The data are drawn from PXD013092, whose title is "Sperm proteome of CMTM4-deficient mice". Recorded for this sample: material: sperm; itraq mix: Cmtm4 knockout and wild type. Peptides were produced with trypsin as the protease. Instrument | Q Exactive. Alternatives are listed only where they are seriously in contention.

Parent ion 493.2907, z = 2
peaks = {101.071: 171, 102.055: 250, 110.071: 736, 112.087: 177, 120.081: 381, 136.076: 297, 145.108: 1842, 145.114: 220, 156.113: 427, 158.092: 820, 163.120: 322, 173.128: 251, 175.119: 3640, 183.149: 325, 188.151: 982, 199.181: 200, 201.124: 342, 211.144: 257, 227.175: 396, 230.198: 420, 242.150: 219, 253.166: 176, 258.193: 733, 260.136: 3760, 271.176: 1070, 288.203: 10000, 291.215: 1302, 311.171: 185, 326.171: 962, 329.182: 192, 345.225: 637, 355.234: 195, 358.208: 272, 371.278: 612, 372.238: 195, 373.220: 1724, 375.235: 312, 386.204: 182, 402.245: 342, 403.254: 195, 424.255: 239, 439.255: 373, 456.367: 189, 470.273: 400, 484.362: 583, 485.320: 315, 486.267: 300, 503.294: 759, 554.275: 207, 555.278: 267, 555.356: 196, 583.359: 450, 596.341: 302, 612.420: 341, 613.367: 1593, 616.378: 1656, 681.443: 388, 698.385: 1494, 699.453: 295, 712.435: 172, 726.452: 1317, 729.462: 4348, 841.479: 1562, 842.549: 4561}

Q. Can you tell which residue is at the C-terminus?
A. R = arginine.

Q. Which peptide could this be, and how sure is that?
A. (itraq4)-DLPLDLR
P(correct): 0.99

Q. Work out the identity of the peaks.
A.
175.119 y1
288.203 y2
613.367 y5
726.452 y6
260.136 b1
373.220 b2
470.273 b3
583.359 b4
698.385 b5
158.092 y1-NH3
271.176 y2-NH3
386.204 y3-NH3
596.341 y5-NH3
345.225 a2
183.149 int LP-CO
211.144 int LP
326.171 int PLD
439.255 int LPLD
112.087 imm(R-NH3)
145.108 cleaved tag

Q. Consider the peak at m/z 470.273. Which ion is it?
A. mz=470.273; ion=b3; description=the first 3 residues (DLP), charge 1+